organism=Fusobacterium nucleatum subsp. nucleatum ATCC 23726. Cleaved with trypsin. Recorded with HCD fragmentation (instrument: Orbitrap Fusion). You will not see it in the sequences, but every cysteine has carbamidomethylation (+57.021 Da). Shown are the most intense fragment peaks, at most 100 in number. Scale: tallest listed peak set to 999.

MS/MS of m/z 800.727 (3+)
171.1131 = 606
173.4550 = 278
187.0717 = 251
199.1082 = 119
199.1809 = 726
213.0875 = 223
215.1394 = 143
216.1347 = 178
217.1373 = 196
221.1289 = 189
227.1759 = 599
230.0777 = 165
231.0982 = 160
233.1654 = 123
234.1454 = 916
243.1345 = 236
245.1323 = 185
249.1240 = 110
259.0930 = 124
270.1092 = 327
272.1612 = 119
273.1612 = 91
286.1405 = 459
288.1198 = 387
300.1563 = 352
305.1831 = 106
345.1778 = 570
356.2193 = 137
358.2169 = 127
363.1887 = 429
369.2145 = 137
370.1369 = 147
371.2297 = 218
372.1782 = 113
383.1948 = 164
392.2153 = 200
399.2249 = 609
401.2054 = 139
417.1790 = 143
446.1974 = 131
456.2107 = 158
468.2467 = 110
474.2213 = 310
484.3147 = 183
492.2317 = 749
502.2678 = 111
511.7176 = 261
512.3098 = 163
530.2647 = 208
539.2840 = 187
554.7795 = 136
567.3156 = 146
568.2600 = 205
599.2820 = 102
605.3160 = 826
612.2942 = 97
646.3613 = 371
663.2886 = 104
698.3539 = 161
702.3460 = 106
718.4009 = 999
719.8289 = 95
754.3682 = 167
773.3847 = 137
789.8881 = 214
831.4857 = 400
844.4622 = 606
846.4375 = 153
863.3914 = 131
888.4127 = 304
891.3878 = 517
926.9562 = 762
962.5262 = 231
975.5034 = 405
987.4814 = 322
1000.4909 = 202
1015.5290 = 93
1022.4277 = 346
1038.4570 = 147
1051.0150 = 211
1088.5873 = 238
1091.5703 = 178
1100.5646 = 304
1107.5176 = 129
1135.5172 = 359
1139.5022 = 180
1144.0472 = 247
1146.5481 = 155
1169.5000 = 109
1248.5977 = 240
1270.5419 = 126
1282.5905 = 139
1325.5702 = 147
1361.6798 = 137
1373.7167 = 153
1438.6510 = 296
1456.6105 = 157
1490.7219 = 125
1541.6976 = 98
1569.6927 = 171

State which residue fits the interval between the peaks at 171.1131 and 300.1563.
With a residue mass of 129.0426, glutamate (E) matches the gap of 129.0432.

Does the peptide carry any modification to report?
No, there is none to report.

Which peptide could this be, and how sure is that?
1. LGETFPERDTYEMILLEESK (0.90)
2. IGETFPERDTYEMILLEESK (0.05)

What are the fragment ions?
{"y2": 234.1454, "y3": 363.1887, "y4": 492.2317, "y5": 605.3160, "y6": 718.4009, "y7": 831.4857, "y8": 962.5262, "y9": 1091.5703, "y15^2": 926.9562, "y16^2": 1000.4909, "y17^2": 1051.0150, "y19^2": 1144.0472, "b2": 171.1131, "b3": 300.1563, "b4": 401.2054, "b10": 1146.5481, "b12": 1438.6510, "b12^2": 719.8289, "b13": 1569.6927, "y2-H2O": 216.1347, "y3-H2O": 345.1778, "y4-H2O": 474.2213, "b4-H2O": 383.1948, "b5-H2O": 530.2647, "a3": 272.1612, "a13": 1541.6976, "internal-GET-H2O": 270.1092, "internal-GET": 288.1198, "internal-LLE": 356.2193, "internal-MIL": 358.2169, "internal-LEE": 372.1782, "internal-PERDT": 599.2820}
Probable co-eluting peptide: DNTGLLVDAYFSGTK [z=2] - b2 230.0777, y3 305.1831, y4 392.2153, y5 539.2840, y6 702.3460, y7 773.3847, y8 888.4127, y9 987.4814, y10 1100.5646